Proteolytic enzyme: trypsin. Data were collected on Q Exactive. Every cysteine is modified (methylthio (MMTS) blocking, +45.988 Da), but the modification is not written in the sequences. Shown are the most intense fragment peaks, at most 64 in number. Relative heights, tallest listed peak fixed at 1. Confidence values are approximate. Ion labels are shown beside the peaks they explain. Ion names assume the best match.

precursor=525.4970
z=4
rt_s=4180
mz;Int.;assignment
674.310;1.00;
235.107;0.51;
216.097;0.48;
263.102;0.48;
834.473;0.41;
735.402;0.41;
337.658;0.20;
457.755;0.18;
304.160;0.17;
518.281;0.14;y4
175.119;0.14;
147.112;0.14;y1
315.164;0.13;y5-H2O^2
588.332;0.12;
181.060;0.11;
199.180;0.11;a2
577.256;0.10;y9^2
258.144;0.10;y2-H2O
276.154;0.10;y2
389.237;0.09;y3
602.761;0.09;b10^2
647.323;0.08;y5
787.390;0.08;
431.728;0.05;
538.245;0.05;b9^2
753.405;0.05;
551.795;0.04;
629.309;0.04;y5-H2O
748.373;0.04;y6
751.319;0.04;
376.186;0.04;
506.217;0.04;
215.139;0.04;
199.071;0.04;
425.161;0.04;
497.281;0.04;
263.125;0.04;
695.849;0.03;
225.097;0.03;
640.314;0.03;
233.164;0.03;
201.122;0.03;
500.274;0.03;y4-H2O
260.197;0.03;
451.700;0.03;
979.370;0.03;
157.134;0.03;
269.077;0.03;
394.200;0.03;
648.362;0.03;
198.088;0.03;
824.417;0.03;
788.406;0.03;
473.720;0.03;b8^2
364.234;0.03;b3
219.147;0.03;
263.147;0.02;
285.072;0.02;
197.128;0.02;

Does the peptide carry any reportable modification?
No, nothing to report.

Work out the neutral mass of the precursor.
From (m/z − 1.00728) × 4 we get 2097.959 Da.

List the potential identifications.
LIHSNEHDEEFTEEIEK, 0.99